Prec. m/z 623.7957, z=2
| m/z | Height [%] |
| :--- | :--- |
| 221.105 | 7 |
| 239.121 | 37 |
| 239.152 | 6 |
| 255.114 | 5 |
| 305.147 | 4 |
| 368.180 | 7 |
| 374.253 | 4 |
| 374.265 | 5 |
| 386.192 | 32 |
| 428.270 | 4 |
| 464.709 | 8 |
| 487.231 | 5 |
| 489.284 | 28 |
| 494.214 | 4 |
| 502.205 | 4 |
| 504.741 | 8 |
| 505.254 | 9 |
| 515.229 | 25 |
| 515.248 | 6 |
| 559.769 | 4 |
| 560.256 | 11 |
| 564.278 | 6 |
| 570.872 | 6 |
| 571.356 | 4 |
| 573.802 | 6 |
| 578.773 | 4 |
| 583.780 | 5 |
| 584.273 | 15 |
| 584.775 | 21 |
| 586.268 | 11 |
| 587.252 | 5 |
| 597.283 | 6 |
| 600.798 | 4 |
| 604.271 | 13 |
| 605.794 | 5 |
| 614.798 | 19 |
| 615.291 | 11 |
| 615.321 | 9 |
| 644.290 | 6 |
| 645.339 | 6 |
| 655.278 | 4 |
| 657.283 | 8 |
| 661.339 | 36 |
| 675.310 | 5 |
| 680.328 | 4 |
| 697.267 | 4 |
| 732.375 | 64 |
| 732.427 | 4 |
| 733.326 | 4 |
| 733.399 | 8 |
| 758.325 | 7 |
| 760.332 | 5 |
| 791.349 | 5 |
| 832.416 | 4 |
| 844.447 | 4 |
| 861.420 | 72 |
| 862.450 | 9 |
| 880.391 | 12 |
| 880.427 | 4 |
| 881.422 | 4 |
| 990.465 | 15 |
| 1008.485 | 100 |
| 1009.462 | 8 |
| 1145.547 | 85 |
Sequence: THFEAGDDRAK
Conf.: 99%
Lower-ranked matches: n/a
Precursor mass error: +2.4 ppm
Intensity explained: 67%
Bonds covered: 7 of 10
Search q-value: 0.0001
Annotated peaks: 1008.485 y9; 1145.547 y10; 861.420 y8; 732.375 y7; 239.121 b2; 661.339 y6; 386.192 b3; 489.284 y4; 515.229 b4; 614.798 p-H2O^2+; 990.465 y9-H2O; 615.291 p-NH3^2+; 586.268 b5; 504.741 y9^2+; 758.325 b7; 368.180 b3-H2O; 221.105 b2-H2O; 564.278 y10-H2O^2+; 374.253 y3

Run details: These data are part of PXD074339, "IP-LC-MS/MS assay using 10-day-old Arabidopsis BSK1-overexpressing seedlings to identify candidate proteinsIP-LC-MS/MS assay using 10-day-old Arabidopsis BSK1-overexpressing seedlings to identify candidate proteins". The specimen is from Arabidopsis thaliana. Sample conditions: material: seedlings; time: 10 days; extract: anti-GFP immunoprecipitation. Peptides were generated by digestion with trypsin. Acquired on timsTOF Pro with CID.